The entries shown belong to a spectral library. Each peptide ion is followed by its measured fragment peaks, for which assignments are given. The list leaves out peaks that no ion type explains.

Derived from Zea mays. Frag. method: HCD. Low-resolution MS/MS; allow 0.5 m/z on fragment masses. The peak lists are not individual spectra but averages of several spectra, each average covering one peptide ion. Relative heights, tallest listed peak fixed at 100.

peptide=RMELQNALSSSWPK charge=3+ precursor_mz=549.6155
{"mz": 691.4, "i": 100} <y6+>
{"mz": 244.2, "i": 82} <y2+>
{"mz": 658.5, "i": 72} <b5+>
{"mz": 772.4, "i": 72} <b6+>
{"mz": 530.4, "i": 57} <b4+>
{"mz": 843.5, "i": 52} <b7+>
{"mz": 417.3, "i": 49} <b3+>
{"mz": 804.5, "i": 44} <y7+>
{"mz": 159.1, "i": 33} <W immonium>
{"mz": 226.2, "i": 31} <y2-H2O+>
{"mz": 692.4, "i": 30} <y6+ iso1>
{"mz": 659.5, "i": 29} <b5+ iso1>
{"mz": 422.4, "i": 29} <b7++>
{"mz": 773.4, "i": 27} <b6+ iso1>
{"mz": 604.4, "i": 26} <y5+>
{"mz": 844.5, "i": 23} <b7+ iso1>
{"mz": 805.5, "i": 21} <y7+ iso1>
{"mz": 857.5, "i": 18} <y8-H2O+>
{"mz": 147.2, "i": 17} <y1+>
{"mz": 430.3, "i": 15} <y3+>
{"mz": 531.4, "i": 15} <b4+ iso1>
{"mz": 418.2, "i": 14} <b3+ iso1>
{"mz": 630.4, "i": 12} <a5+>
{"mz": 329.9, "i": 12} <b5++>
{"mz": 502.4, "i": 11} <a4+>
{"mz": 744.5, "i": 11} <a6+>
{"mz": 517.4, "i": 11} <y4+>
{"mz": 288.2, "i": 10} <b2+>
{"mz": 605.4, "i": 10} <y5+ iso1>
{"mz": 512.4, "i": 8} <b4-H2O+>
{"mz": 989.6, "i": 8} <y9+>
{"mz": 875.6, "i": 7} <y8+>
{"mz": 674.5, "i": 7} <y6-NH3+>
Estimated probability: 99%

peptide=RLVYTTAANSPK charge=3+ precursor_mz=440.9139
{"mz": 369.3, "i": 100} <b3+>
{"mz": 587.4, "i": 85} <y6+>
{"mz": 516.3, "i": 77} <y5+>
{"mz": 244.2, "i": 75} <y2+>
{"mz": 532.4, "i": 74} <b4+>
{"mz": 615.5, "i": 62} <b5-H2O+>
{"mz": 341.3, "i": 45} <a3+>
{"mz": 688.5, "i": 32} <y7+>
{"mz": 716.5, "i": 28} <b6-H2O+>
{"mz": 331.2, "i": 25} <y3+>
{"mz": 147.1, "i": 24} <y1+>
{"mz": 270.2, "i": 22} <b2+>
{"mz": 370.3, "i": 22} <b3+ iso1>
{"mz": 445.3, "i": 21} <y4+>
{"mz": 185.2, "i": 18} <b3++>
{"mz": 633.5, "i": 18} <b5+>
{"mz": 533.4, "i": 18} <b4+ iso1>
{"mz": 588.4, "i": 16} <y6+ iso1>
{"mz": 517.4, "i": 12} <y5+ iso1>
{"mz": 689.5, "i": 12} <y7+ iso1>
{"mz": 428.3, "i": 11} <y4-NH3+>
{"mz": 242.2, "i": 11} <a2+>
{"mz": 253.2, "i": 11} <b2-NH3+>
{"mz": 294.3, "i": 10} <y6++>
{"mz": 734.5, "i": 9} <b6+>
Estimated probability: 99%